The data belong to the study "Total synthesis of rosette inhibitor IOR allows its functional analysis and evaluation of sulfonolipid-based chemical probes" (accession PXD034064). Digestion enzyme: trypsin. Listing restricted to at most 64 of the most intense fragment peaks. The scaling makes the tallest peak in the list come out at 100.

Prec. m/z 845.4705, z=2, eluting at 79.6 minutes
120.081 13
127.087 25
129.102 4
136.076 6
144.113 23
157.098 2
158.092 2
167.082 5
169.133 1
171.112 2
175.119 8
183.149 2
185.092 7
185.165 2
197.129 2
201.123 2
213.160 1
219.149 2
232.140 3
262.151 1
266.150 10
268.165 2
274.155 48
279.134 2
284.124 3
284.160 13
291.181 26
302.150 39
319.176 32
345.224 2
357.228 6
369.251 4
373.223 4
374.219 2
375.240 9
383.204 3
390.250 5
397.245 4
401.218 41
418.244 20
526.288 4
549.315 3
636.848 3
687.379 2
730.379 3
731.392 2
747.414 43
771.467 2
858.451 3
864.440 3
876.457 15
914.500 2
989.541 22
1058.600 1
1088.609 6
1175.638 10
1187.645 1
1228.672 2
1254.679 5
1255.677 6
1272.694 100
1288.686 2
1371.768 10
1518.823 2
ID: K(carb)FVPSVIEPTFGLGR, probability 90%
PTMs: carbamylation on K1 | Monoisotopic mass: 1688.9250 Da | Share of listed intensity explained: 78% | Cleavages seen: 13 of 14 | Protein's organism: Salpingoeca rosetta | Observed mass: 1688.926 Da | Order not fixed by the main ion series: P9-T10
Fragment ions:
y12+: 1272.694
y7+: 747.414
b3-NH3+: 401.218
b2-NH3+: 302.150
b2+: 319.176
a2+: 291.181
a1+: 144.113
y9+: 989.541
b3+: 418.244
y8+: 876.457
Imm-F: 120.081
VPS internal: 284.160
y13+: 1371.768
y11+: 1175.638
VPS-H2O internal: 266.150
y1+: 175.119
PS internal: 185.092
y10+: 1088.609
y12-NH3+: 1255.677
y12-H2O+: 1254.679
a3+: 390.250
PS-H2O internal: 167.082
PSVI internal: 397.245
PSVIE internal: 526.288
y12++: 636.848
y5+: 549.315
y2+: 232.140
y8-H2O+: 858.451
PS-CO internal: 157.098
y3+: 345.224
VI-CO internal: 185.165
b11+: 1288.686
GL internal: 171.112
VP internal: 197.129
y14+: 1518.823
y1-NH3+: 158.092
VP-CO internal: 169.133
VI internal: 213.160